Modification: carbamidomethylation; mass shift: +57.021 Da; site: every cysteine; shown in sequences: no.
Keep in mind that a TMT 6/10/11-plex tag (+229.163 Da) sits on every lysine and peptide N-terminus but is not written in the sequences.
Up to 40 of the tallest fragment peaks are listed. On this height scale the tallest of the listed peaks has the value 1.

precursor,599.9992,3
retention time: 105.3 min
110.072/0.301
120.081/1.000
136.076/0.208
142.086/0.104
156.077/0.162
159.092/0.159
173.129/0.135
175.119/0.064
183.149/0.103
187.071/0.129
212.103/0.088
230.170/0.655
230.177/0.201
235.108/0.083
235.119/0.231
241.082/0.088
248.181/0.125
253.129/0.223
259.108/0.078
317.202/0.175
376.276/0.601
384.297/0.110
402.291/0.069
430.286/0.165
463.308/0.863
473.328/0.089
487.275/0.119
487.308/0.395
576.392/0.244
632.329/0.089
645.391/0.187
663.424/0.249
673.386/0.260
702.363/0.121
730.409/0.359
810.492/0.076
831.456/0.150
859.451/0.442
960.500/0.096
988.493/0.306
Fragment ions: 376.28 -> y1; 463.31 -> y2; 576.39 -> y3; 663.42 -> y4; 810.49 -> y5; 317.20 -> b1; 430.29 -> b2; 487.31 -> b3; 673.39 -> b4; 730.41 -> b5; 859.45 -> b6; 988.49 -> b7; 402.29 -> a2; 645.39 -> a4; 831.46 -> a6; 960.50 -> a7; 187.07 -> int. GE; 235.11 -> int. FS; 120.08 -> imm(F); 159.09 -> imm(W); 230.17 -> tag ion
Candidates:
* SIGWGEEFSLSK 0.99
Mods: only the fixed ones | Formula: C77[13C]8H130N16[15N]2O24 | Calculated monoisotopic mass: 1796.9714 Da | Precursor mass error: +2.4 ppm | Backbone bonds with an ion: 11 of 11 | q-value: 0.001 | Precursor neutral mass: 1796.976 Da

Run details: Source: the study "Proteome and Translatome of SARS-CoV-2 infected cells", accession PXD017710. The sample was sourced from Homo sapiens. The sample: run type: fraction series; material: cells; fraction: 5. Enzyme used for proteolysis: trypsin. The instrument was Q Exactive HF, and the fragmentation method was HCD.